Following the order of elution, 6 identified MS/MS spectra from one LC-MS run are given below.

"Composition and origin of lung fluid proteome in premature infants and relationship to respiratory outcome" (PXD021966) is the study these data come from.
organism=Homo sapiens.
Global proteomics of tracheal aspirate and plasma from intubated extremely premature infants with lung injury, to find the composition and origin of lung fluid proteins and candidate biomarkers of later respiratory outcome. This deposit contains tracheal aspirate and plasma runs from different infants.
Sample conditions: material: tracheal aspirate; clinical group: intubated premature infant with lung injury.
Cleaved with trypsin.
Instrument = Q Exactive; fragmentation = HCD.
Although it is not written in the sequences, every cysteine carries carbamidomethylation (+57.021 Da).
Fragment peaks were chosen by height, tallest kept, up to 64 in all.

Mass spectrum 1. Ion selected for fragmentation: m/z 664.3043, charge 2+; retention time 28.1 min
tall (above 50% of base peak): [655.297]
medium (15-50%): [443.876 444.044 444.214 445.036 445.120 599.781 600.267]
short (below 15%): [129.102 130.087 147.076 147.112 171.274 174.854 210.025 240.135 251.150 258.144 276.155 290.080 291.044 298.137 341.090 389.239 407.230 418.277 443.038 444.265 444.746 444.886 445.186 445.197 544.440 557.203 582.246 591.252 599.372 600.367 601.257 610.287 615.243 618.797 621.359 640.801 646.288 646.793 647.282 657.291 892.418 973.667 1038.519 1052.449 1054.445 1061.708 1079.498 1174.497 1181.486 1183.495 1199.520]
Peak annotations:
* 147.11 = y1 +K
* 276.16 = y2 +E
* 389.24 = y3 +L
* 599.37 = y5 +PL
* 1038.52 = y8 +CE[Cation:Na]K
* 599.78 = y9²⁺ +C
* 290.08 = b2 +EC
* 1052.45 = b8
* 1181.49 = b9 +E
* 591.25 = b9²⁺
* 129.10 = y1-H2O
* 130.09 = y1-NH3
* 258.14 = y2-H2O
* 582.25 = b9-H2O²⁺
* 655.30 = p-H2O²⁺
Likeliest peptide: ECCEKPLLEK, carrying a sodium ion in place of a proton (+21.982 Da) at an undetermined site [90%]
Neutral mass: 1326.594 Da

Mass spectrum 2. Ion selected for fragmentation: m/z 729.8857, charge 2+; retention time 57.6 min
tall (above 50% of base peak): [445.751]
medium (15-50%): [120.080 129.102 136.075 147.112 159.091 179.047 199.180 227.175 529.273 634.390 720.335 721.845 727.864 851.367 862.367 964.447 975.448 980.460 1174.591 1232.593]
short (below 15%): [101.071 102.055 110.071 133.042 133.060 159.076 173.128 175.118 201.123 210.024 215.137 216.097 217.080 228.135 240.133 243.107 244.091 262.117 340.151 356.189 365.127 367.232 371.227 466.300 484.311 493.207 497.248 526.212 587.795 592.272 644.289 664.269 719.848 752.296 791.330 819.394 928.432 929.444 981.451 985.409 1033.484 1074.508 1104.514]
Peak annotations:
* 175.12 = y1 +R
* 529.27 = y5
* 644.29 = y6 +D
* 791.33 = y7 +M[Oxidation]
* 862.37 = y8 +A
* 975.45 = y9 +L
* 1074.51 = y10 +V
* 1232.59 = y12 +GT
* 227.18 = b2 +LI
* 484.31 = b5 +GTV
* 367.23 = b4-H2O
* 466.30 = b5-H2O
* 199.18 = a2
* 371.23 = internal IGTV
Likeliest peptide: LIGTVLAM[Oxidation]DPDAAR [99%]
Chemical formula: C62H107N17O21S; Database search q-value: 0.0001; Neutral mass: 1457.757 Da; Peptide ends: one end was not made by the enzyme

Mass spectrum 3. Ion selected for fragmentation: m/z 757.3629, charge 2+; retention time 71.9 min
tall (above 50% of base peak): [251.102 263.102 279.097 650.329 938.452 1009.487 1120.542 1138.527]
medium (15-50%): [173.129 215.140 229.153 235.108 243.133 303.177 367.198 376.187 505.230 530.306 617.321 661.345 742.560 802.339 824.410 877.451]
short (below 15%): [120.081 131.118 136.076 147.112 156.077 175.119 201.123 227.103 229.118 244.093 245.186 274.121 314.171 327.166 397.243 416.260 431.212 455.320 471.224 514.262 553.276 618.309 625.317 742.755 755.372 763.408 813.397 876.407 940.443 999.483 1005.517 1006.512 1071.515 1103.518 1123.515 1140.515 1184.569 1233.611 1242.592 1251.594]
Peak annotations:
* 175.12 = y1 +R
* 303.18 = y2 +Q
* 416.26 = y3 +L
* 530.31 = y4 +N
* 661.35 = y5 +M
* 824.41 = y6 +Y
* 938.45 = y7 +N
* 1009.49 = y8 +A
* 1138.53 = y9 +E
* 263.10 = b2 +DF
* 376.19 = b3 +L
* 505.23 = b4 +E
* 1233.61 = y10-H2O
* 235.11 = a2
* 215.14 = internal LE-CO
* 243.13 = internal LE
* 314.17 = internal LEA
* 120.08 = immonium F
* 136.08 = immonium Y
Likeliest peptide: DFLEANYMNLQR [99%]
Chemical formula: C66H100N18O21S; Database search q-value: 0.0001; Neutral mass: 1512.711 Da; Peptide ends: one end was not made by the enzyme

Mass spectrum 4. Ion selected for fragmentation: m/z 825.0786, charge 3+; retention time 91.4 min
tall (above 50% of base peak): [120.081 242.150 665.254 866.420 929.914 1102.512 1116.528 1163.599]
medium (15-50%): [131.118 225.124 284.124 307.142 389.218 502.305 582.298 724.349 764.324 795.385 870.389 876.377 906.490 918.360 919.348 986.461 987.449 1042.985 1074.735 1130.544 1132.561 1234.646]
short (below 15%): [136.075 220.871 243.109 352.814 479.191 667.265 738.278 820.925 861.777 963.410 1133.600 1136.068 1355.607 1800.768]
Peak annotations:
* 307.14 = y2 +CK
* 479.19 = y4 +GD
* 665.25 = y6 +GE
* 764.32 = y7 +V
* 1102.51 = y10 +PLQ
* 929.91 = y16²⁺
* 986.46 = y17²⁺ +I
* 1042.99 = y18²⁺ +L
* 1116.53 = y19²⁺ +F
* 242.15 = b2 +LQ
* 389.22 = b3 +F
* 502.31 = b4 +L
* 987.45 = y9-H2O
* 225.12 = b2-NH3
* 120.08 = immonium F
Likeliest peptide: LQFLIFDLEHDPLQVGEGDCK [90%]
Chemical formula: C111H169N27O35S; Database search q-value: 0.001; Neutral mass: 2472.214 Da; Peptide ends: one end was not made by the enzyme

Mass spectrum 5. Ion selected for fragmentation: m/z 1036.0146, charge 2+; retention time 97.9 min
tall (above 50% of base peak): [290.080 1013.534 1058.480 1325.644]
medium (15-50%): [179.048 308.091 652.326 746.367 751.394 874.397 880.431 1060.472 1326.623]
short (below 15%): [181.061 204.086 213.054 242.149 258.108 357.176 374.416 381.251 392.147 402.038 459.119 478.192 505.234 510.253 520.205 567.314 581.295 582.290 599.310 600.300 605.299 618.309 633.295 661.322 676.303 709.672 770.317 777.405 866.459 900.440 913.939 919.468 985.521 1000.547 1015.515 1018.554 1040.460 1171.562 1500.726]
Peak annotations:
* 179.05 = y1 +C
* 308.09 = y2 +E
* 478.19 = y4 +AV
* 874.40 = y8
* 1058.48 = y10 +PS
* 1171.56 = y11 +I
* 1325.64 = y13 +PG
* 599.31 = b5
* 746.37 = b6 +F
* 900.44 = b8 +PG
* 1013.53 = b9 +I
* 290.08 = y2-H2O
* 1040.46 = y10-H2O
* 581.30 = b5-H2O
* 242.15 = internal LQ
* 258.11 = internal DAA
* 357.18 = internal LQD
* 392.15 = internal DEF
* 510.25 = internal PSPLD
* 520.21 = internal QDEF
* 567.31 = internal PLDAAV
Likeliest peptide: LLQDEFPGIPSPLDAAVEC [90%]
Chemical formula: C92H143N21O31S; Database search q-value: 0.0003; Neutral mass: 2070.015 Da; Peptide ends: one end was not made by the enzyme

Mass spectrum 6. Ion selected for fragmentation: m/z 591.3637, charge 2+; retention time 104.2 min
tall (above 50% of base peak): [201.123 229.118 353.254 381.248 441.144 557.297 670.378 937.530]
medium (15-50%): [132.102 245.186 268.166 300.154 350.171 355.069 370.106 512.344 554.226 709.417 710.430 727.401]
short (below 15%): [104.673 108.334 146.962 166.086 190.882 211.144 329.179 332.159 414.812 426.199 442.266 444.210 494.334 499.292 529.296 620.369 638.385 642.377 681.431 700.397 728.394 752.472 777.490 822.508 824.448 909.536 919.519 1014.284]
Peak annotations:
* 132.10 = y1 +I
* 245.19 = y2 +I
* 512.34 = y5 +GPL
* 229.12 = b2 +DI
* 300.15 = b3 +A
* 444.21 = b5 +SG
* 557.30 = b6 +L
* 670.38 = b7 +I
* 727.40 = b8 +G
* 824.45 = b9 +P
* 937.53 = b10 +L
* 426.20 = b5-H2O
* 919.52 = b10-H2O
* 201.12 = a2
* 529.30 = a6
* 909.54 = a10
* 211.14 = internal PL
* 268.17 = internal IGP
* 329.18 = internal IASG
* 381.25 = internal LIGP
Likeliest peptide: DIASGLIGPLII [99%]
Chemical formula: C55H96N12O16; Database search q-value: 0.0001; Neutral mass: 1180.713 Da; Peptide ends: one end was not made by the enzyme